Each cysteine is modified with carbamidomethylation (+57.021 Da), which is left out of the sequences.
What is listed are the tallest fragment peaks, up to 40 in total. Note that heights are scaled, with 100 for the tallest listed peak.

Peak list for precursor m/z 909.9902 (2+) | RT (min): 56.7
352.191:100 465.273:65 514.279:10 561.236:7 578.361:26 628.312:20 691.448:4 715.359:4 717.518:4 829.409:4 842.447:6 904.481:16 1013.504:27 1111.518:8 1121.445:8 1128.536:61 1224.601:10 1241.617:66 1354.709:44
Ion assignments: y9 = 1128.54 | y10 = 1241.62 | y11 = 1354.71 | b4 = 465.27 | b5 = 578.36 | b6 = 691.45 | y9-NH3 = 1111.52 | y10-NH3 = 1224.60
Rank 1: LLHTILQYVERATDF (0.60); or other (0.40)
Measured neutral mass: 1817.966 Da

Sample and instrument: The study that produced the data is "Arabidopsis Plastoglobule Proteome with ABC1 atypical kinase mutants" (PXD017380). The sample was taken from Arabidopsis thaliana. The sample: strain: Col-0; time: 2.5 weeks growth; medium: soil, 16 hour photoperiod. Proteins were proteolysed with trypsin. MS/MS acquired on Q Exactive.